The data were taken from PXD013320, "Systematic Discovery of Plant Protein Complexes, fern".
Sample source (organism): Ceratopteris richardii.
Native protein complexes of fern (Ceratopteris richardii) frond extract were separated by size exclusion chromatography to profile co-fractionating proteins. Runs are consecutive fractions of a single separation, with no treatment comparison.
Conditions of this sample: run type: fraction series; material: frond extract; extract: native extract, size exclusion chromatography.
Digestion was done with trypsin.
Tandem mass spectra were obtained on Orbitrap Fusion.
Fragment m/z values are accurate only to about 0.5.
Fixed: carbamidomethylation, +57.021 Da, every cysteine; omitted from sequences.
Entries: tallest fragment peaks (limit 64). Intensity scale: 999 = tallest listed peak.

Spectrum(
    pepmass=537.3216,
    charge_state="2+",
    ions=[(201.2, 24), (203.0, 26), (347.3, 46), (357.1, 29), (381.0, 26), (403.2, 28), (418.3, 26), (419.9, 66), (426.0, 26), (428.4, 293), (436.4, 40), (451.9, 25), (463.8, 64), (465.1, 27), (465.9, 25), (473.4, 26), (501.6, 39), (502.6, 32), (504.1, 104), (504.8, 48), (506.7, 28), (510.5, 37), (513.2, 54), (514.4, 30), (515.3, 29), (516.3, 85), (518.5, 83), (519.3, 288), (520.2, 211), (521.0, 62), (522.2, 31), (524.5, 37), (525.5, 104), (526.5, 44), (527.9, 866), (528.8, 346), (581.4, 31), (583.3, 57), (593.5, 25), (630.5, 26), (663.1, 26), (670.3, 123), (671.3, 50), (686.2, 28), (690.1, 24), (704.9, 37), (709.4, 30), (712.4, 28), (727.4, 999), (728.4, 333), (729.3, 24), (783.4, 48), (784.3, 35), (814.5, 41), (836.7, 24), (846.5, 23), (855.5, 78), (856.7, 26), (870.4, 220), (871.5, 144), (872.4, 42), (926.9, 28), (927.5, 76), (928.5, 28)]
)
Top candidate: FAKPLEQLK
Estimated confidence: almost certain, 99%
Lower-ranked matches: none found
Modifications: none
Formula: C51H84N12O13
Monoisotopic mass: 1072.6281 Da
Error: +0.5 ppm
Intensity explained: 48%
Bond coverage: 5 of 8
Residues whose order the peaks leave open: F1-A2, L5-Q7
Labelled peaks:
| m/z | ion |
|---|---|
| 201.2 | b2-18 |
| 347.3 | b3 |
| 428.4 | y7^2+ |
| 527.9 | prec-18^2+ |
| 630.5 | y5 |
| 709.4 | y6-18 |
| 727.4 | y6 |
| 728.4 | y6 isotope |
| 814.5 | b7 |
| 855.5 | y7 |
| 856.7 | y7 isotope |
| 927.5 | b8 |
| 928.5 | b8 isotope |